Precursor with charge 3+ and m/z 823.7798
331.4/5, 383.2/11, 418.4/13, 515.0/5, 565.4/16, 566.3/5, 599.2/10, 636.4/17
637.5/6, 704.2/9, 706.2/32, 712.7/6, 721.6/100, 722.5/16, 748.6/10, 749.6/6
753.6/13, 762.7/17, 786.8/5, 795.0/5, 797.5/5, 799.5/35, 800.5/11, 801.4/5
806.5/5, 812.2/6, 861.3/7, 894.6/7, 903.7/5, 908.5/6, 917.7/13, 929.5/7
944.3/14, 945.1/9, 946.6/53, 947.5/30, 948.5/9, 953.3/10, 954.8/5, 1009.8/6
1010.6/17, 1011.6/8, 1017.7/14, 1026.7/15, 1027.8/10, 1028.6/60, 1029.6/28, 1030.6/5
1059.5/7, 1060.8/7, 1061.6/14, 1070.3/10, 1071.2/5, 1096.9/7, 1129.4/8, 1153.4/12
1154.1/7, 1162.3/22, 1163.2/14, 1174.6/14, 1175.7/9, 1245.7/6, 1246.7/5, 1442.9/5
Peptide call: VLSDAIKDSVPVADIFYAFSALK
Match probability: 99%
Mods: none
Formula: C116H181N25O34
Intensity explained: 70%
Bond coverage: 12 of 22
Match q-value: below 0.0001
Source protein: Dolichyl-diphosphooligosaccharide--protein glycosyltransferase subunit 2 (CGI_10009177, K1QHM2)
Protein positions: 110-132
Taxon: Magallana gigas
Precursor neutral mass: 2468.318 Da
Order taken from the database: V1-L2, S3-V10, P11-V12, A21-L22
Fragment matches: 331.4 (y3) | 418.4 (y4) | 515.0 (b10^2+) | 565.4 (y5) | 566.3 (y5 13C) | 636.4 (y6) | 637.5 (y6 13C) | 706.2 (b14^2+) | 721.6 (y13^2+) | 753.6 (b15-18^2+) | 762.7 (b15^2+) | 799.5 (y7) | 800.5 (y7 13C) | 908.5 (b17-18^2+) | 917.7 (b17^2+) | 946.6 (y8) | 947.5 (y8 13C) | 953.3 (b18^2+) | 1010.6 (b10-18) | 1017.7 (b19-18^2+) | 1026.7 (b19^2+) | 1028.6 (b10) | 1029.6 (b10 13C) | 1059.5 (y9) | 1070.3 (b20^2+) | 1129.4 (y21^2+) | 1162.3 (b22^2+) | 1174.6 (y10) | 1175.7 (y10 13C) | 1245.7 (y11) | 1246.7 (y11 13C)

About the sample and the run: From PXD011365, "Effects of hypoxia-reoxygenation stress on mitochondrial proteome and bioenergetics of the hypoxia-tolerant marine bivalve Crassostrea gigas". Sample: Magallana gigas. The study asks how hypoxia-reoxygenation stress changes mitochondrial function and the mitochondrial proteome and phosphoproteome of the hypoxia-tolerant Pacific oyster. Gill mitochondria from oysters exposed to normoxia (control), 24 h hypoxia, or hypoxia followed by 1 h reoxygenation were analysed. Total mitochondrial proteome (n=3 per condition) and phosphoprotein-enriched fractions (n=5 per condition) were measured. Experimental condition: material: gill mitochondria; extract: phosphoprotein-enriched mitochondrial proteins. The peptides result from digestion with trypsin. The fragment scans are low resolution (about ±0.5 m/z).